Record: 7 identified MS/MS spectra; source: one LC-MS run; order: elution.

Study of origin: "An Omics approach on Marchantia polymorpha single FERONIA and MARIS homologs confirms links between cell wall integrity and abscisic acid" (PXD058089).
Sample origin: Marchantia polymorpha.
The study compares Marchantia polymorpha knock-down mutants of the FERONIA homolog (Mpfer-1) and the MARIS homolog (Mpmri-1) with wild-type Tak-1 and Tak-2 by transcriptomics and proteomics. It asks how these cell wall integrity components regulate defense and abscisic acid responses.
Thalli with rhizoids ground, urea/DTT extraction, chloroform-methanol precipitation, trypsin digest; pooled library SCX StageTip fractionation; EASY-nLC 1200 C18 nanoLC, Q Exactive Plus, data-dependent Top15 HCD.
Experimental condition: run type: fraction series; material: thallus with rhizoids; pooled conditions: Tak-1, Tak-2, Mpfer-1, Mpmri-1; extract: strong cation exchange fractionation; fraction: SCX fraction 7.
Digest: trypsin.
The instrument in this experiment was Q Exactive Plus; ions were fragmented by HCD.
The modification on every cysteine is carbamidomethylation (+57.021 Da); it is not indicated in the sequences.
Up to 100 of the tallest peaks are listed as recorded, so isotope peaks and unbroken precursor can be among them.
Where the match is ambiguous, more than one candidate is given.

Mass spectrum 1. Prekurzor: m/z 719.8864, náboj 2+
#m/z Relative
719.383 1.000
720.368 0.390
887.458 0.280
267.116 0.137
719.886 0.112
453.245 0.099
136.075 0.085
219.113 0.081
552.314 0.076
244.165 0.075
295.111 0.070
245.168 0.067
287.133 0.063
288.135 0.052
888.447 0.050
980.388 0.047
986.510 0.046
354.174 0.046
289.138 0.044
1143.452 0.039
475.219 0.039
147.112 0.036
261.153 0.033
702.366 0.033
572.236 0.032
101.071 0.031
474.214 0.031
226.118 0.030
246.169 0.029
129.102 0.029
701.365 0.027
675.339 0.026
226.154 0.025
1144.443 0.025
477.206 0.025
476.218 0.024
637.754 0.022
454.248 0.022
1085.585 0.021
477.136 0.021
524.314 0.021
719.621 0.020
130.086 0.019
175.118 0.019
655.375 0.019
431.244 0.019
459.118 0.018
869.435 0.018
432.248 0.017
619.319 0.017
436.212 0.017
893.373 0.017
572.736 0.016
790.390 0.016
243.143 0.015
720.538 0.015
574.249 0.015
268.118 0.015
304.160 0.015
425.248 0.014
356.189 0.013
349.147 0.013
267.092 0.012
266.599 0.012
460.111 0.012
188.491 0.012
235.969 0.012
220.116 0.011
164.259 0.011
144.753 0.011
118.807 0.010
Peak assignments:
- y1 +K, 147.11
- y9, 790.39
- y10 +P, 887.46
- y11 +V, 986.51
- y12 +V, 1085.59
- b3 +PGA, 226.12
- b4 +Q, 354.17
- b5 +V, 453.25
- b6 +V, 552.31
- y1-18, 129.10
- y1-17, 130.09
- y10-18, 869.44
- b5-17, 436.21
- a5, 425.25
- a6, 524.31
- precursor^2, 719.89
- internal-GGK, 243.14
- internal-GAQV, 356.19
- imm Q, 101.07
- b5 iso1, 454.25
Peptide: PGAQVVPGGGGGKTEK (prob. 0.90)

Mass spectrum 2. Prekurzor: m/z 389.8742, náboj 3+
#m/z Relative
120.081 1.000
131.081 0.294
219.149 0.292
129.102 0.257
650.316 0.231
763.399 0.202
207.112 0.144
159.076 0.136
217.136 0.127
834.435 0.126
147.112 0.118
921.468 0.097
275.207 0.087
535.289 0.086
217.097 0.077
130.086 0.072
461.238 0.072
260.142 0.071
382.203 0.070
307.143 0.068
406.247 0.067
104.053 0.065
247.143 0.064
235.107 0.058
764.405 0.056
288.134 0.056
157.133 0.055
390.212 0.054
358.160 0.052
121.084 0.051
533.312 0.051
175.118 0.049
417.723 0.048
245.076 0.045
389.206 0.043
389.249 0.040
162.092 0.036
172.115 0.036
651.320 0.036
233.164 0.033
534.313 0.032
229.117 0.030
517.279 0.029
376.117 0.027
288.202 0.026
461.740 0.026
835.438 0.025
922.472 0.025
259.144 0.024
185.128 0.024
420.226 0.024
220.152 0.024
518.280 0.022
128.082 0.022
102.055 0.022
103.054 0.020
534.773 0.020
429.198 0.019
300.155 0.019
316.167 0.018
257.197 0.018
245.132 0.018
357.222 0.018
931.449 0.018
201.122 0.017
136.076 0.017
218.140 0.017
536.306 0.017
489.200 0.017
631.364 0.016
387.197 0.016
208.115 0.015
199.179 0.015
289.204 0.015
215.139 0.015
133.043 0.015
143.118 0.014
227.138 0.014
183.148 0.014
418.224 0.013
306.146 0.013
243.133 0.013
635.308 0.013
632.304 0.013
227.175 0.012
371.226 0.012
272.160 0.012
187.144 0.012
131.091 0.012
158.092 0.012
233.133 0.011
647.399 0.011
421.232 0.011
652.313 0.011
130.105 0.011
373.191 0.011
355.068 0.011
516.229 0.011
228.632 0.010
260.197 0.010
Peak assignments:
- y1 +K, 147.11
- y2 +K, 275.21
- y3 +M, 406.25
- y4 +E, 535.29
- y5 +D, 650.32
- y6 +L, 763.40
- y6^2, 382.20
- y7 +A, 834.44
- y7^2, 417.72
- y8 +S, 921.47
- y8^2, 461.24
- y9^2 +F, 534.77
- b2 +VF, 247.14
- y1-18, 129.10
- y1-17, 130.09
- y2-18, 257.20
- y4-18, 517.28
- y4-18^2, 259.14
- y5-18, 632.30
- b3-18, 316.17
- b4-18, 387.20
- a2, 219.15
- internal-SA-28, 131.08
- internal-AL-28, 157.13
- internal-SA, 159.08
- internal-AL, 185.13
- internal-LD-28, 201.12
- internal-FS-28, 207.11
- internal-FS-18, 217.10
- internal-LD, 229.12
- internal-FS, 235.11
- internal-DE, 245.08
- internal-MK, 260.14
- internal-SAL, 272.16
- internal-FSA-18, 288.13
- internal-ALD, 300.16
- internal-FSA, 306.15
- internal-LDE, 358.16
- internal-DEM, 376.12
- internal-ALDE, 429.20
- internal-LDEM, 489.20
- imm E, 102.06
- imm M, 104.05
- imm F, 120.08
- imm F iso1, 121.08
- y1-18 iso1, 130.11
- y1-17 iso1, 131.09
- internal-FS-28 iso1, 208.12
- a2 iso1, 220.15
- y7^2 iso1, 418.22
- y8^2 iso1, 461.74
- y5 iso1, 651.32
- y6 iso1, 764.41
- y7 iso1, 835.44
- y8 iso1, 922.47
Peptide: VFSALDEMKK (prob. 0.99)

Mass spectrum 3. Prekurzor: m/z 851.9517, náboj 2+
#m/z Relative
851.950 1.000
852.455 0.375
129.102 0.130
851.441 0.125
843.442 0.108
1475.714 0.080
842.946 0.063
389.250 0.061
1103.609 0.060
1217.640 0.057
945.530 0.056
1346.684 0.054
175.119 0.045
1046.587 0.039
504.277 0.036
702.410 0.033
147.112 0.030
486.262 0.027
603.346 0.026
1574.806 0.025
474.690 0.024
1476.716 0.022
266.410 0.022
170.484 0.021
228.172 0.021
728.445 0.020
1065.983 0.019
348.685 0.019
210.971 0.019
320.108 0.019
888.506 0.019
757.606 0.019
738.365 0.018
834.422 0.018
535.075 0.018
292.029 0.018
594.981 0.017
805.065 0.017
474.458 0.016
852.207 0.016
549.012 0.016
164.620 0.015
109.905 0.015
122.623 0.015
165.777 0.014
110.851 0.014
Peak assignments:
- y1 +R, 175.12
- y3 +LT, 389.25
- y4 +D, 504.28
- y5 +V, 603.35
- y6 +V, 702.41
- y8 +SV, 888.51
- y9 +G, 945.53
- y10 +T, 1046.59
- y11 +G, 1103.61
- y12 +N, 1217.64
- y13 +E, 1346.68
- y14 +E, 1475.71
- y14^2, 738.37
- y15 +V, 1574.81
- b2 +KV, 228.17
- b4 +EE, 486.26
- precursor-18^2, 842.95
- precursor-17^2, 843.44
- precursor^2, 851.95
- precursor^2 iso1, 852.46
- y14 iso1, 1476.72
Peptide: KVEENGTGSVVVDLTR (prob. 0.99)

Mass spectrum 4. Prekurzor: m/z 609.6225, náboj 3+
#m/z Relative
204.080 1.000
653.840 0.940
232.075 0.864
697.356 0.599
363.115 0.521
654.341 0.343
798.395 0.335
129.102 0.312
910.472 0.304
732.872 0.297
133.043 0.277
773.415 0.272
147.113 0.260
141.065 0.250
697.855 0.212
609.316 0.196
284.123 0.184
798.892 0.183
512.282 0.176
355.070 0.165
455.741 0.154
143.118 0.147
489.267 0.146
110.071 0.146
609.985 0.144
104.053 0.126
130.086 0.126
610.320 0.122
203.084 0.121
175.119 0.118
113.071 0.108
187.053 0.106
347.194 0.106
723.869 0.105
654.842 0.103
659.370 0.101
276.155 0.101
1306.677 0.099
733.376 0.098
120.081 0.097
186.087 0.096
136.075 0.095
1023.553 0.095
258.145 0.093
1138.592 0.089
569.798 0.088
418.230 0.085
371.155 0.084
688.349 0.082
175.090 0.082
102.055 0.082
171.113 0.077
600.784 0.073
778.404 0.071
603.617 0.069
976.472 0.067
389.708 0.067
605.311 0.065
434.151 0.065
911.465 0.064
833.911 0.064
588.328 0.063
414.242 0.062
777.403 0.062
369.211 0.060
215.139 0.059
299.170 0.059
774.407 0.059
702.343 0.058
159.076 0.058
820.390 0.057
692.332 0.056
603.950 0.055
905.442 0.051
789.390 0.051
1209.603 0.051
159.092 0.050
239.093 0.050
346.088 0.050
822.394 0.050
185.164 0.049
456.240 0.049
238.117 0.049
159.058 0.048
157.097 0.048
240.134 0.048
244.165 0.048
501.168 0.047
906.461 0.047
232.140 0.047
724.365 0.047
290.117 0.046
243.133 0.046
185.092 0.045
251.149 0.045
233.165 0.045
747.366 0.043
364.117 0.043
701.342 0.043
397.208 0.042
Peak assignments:
- y1 +K, 147.11
- y2 +E, 276.16
- y3 +A, 347.19
- y4 +A, 418.23
- y5 +A, 489.27
- y6 +V, 588.33
- y7 +A, 659.37
- y8 +N, 773.42
- y9 +H, 910.47
- y9^2, 455.74
- y10 +I, 1023.55
- y10^2, 512.28
- y11 +D, 1138.59
- y11^2, 569.80
- y12 +A, 1209.60
- y12^2, 605.31
- y13 +P, 1306.68
- y13^2, 653.84
- y14^2 +S, 697.36
- y15^2 +A, 732.87
- y16^2 +M, 798.40
- y17^2 +A, 833.91
- b2 +CA, 232.08
- b3 +M, 363.12
- b4 +A, 434.15
- y1-18, 129.10
- y1-17, 130.09
- y2-18, 258.15
- y14-18^2, 688.35
- y15-18^2, 723.87
- y16-18^2, 789.39
- a1, 133.04
- a2, 204.08
- precursor-18^3, 603.62
- internal-AS-18, 141.07
- internal-AV-28, 143.12
- internal-SP-28, 157.10
- internal-AS, 159.08
- internal-AV, 171.11
- internal-AM-28, 175.09
- internal-SP, 185.09
- internal-NA, 186.09
- internal-AM, 203.08
- internal-IH, 251.15
- internal-PAD, 284.12
- internal-MAS, 290.12
- internal-SPAD, 371.16
- internal-PADI, 397.21
- imm E, 102.06
- imm M, 104.05
- imm H, 110.07
- b3 iso1, 364.12
- y9^2 iso1, 456.24
- precursor-18^3 iso1, 603.95
- y13^2 iso1, 654.34
- y13^2 iso2, 654.84
- y14^2 iso1, 697.86
- y15-18^2 iso1, 724.37
- y15^2 iso1, 733.38
- y16^2 iso1, 798.89
Peptide: CAMASPADIHNAVAAAEK (prob. 0.99)

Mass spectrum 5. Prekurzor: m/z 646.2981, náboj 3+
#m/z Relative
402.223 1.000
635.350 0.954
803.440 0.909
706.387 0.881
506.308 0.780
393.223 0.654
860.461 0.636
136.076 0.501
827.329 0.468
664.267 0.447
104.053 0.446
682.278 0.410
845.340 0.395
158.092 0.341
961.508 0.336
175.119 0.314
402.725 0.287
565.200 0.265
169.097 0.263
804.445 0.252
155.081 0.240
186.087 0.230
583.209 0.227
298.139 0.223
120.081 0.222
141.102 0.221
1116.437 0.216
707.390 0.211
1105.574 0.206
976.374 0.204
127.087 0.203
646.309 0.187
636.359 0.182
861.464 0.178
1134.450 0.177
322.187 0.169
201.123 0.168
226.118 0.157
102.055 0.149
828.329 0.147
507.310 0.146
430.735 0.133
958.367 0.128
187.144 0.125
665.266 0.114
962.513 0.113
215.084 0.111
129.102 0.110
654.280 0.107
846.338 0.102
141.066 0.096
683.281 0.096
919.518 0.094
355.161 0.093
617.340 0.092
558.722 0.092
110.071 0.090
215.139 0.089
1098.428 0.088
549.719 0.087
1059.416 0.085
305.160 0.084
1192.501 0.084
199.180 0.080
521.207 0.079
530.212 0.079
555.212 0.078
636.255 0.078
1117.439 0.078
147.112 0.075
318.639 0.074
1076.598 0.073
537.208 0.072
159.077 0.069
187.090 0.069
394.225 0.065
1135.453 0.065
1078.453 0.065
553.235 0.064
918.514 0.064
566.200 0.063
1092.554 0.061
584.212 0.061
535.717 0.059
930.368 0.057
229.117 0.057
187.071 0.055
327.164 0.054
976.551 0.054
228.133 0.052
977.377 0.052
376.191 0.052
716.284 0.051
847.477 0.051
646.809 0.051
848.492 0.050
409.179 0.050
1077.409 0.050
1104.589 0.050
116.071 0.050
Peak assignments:
- y1 +R, 175.12
- y2 +F, 322.19
- y3 +A, 393.22
- y4 +I, 506.31
- y5 +E, 635.35
- y6 +A, 706.39
- y7 +P, 803.44
- y7^2, 402.22
- y8 +G, 860.46
- y8^2, 430.74
- y9 +T, 961.51
- y10 +M, 1092.55
- b5, 583.21
- b6 +V, 682.28
- b7 +Y, 845.34
- b8 +M, 976.37
- b10 +TG, 1134.45
- y1-17, 158.09
- y2-17, 305.16
- y5-18, 617.34
- b5-18, 565.20
- b6-18, 664.27
- b7-18, 827.33
- b8-18, 958.37
- b9-18, 1059.42
- b9-18^2, 530.21
- b10-18, 1116.44
- b10-18^2, 558.72
- a1, 102.06
- a5, 555.21
- a6, 654.28
- internal-GP-28, 127.09
- internal-TG-18, 141.07
- internal-PA-28, 141.10
- internal-GP, 155.08
- internal-TG, 159.08
- internal-PA, 169.10
- internal-GPA, 226.12
- internal-PAE, 298.14
- internal-TGPA, 327.16
- internal-GPAE, 355.16
- imm M, 104.05
- imm H, 110.07
- imm F, 120.08
- imm Y, 136.08
- y3 iso1, 394.23
- y7^2 iso1, 402.73
- y4 iso1, 507.31
- b5-18 iso1, 566.20
- b5 iso1, 584.21
- y5 iso1, 636.36
- b6-18 iso1, 665.27
- b6 iso1, 683.28
- y6 iso1, 707.39
- y7 iso1, 804.45
- b7-18 iso1, 828.33
- b7 iso1, 846.34
- y8 iso1, 861.46
- y9 iso1, 962.51
- b8 iso1, 977.38
- b10-18 iso1, 1117.44
- b10 iso1, 1135.45
Peptide: ESDNHVYMTGPAEIAFR (prob. 0.99)

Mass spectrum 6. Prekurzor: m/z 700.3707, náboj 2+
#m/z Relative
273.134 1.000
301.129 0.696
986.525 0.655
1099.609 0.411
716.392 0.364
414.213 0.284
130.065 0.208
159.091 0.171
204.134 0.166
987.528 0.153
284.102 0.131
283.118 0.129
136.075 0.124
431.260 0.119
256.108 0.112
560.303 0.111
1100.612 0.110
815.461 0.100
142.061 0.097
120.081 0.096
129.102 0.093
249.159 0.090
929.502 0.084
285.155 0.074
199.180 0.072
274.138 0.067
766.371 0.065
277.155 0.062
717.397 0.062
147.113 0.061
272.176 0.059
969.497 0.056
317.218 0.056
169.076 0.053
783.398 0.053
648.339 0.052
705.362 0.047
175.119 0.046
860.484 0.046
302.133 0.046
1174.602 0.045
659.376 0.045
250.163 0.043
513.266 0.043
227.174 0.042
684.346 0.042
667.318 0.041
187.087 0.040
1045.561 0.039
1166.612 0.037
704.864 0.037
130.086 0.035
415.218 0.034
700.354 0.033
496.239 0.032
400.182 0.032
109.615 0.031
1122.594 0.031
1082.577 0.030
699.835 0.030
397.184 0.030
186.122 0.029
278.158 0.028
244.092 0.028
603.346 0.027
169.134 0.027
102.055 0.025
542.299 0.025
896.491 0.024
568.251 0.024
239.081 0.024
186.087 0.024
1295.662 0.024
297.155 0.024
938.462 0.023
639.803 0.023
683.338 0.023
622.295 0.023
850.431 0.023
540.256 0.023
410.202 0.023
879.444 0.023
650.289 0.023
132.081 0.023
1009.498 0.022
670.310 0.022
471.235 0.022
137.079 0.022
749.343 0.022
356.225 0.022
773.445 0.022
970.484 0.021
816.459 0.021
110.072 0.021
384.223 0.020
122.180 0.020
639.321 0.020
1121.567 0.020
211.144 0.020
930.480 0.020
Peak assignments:
- y1 +K, 147.11
- y2 +G, 204.13
- y3 +I, 317.22
- y4 +N, 431.26
- y5 +E, 560.30
- y6 +V, 659.38
- y7 +G, 716.39
- y8 +V, 815.46
- y9 +N, 929.50
- y10 +G, 986.53
- y11 +I, 1099.61
- b2 +NW, 301.13
- b3 +I, 414.21
- b4 +G, 471.24
- b6 +NV, 684.35
- y1-18, 129.10
- y1-17, 130.09
- y2-18, 186.12
- y11-17, 1082.58
- b2-18, 283.12
- b2-17, 284.10
- b3-17, 397.18
- b5-17, 568.25
- b6-17, 667.32
- a2, 273.13
- internal-EN, 244.09
- internal-IGN, 285.16
- internal-IGNV, 384.22
- internal-GVEN, 400.18
- imm E, 102.06
- imm W, 159.09
- a2 iso1, 274.14
- b2 iso1, 302.13
- b3 iso1, 415.22
- y7 iso1, 717.40
- y8 iso1, 816.46
- y10 iso1, 987.53
- y11 iso1, 1100.61
Peptide: NWIGNVGVENIGK (prob. 0.99)

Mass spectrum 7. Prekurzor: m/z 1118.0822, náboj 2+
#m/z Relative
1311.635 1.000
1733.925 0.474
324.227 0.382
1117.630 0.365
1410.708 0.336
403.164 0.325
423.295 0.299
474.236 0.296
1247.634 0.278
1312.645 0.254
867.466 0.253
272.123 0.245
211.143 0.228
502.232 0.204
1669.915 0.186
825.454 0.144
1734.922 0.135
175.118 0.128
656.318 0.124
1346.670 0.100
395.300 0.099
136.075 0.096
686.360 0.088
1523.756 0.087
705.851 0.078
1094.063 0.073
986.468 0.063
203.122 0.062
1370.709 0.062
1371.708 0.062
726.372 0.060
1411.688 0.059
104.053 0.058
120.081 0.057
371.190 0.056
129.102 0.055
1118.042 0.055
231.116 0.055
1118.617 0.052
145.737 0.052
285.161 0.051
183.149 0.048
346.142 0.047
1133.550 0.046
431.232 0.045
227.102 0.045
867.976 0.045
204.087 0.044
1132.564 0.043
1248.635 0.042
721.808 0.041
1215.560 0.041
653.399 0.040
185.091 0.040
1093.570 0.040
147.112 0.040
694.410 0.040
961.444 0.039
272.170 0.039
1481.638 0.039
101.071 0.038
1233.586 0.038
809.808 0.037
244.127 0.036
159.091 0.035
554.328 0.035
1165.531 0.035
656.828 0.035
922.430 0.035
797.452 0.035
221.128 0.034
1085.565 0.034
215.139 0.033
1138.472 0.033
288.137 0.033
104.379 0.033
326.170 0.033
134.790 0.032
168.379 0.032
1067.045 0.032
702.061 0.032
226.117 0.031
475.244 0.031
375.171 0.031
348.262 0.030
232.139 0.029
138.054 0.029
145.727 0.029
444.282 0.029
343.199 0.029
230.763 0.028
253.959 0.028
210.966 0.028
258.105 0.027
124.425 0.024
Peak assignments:
- y1 +K, 147.11
- y6, 686.36
- y9 +NAD, 986.47
- y12 +PEV, 1311.64
- y12^2, 656.32
- y13 +V, 1410.71
- y13^2, 705.85
- y16 +PLI, 1733.93
- y16^2, 867.47
- b2 +MV, 231.12
- b3 +D, 346.14
- b4 +G, 403.16
- b5 +V, 502.23
- b8 +PLI, 825.45
- y1-18, 129.10
- y12-64, 1247.63
- y16-64, 1669.92
- a2, 203.12
- a4, 375.17
- a5, 474.24
- internal-PL-28, 183.15
- internal-PL, 211.14
- internal-PE, 227.10
- internal-VDG, 272.12
- internal-PLI, 324.23
- internal-VPE, 326.17
- internal-VDGV, 371.19
- internal-VPLI, 423.30
- imm M, 104.05
- y12-64 iso1, 1248.64
- y12 iso1, 1312.65
- y16 iso1, 1734.92
Peptide: MVDGVPLIVPEVNADAM[Oxidation]AHIK (prob. 0.90)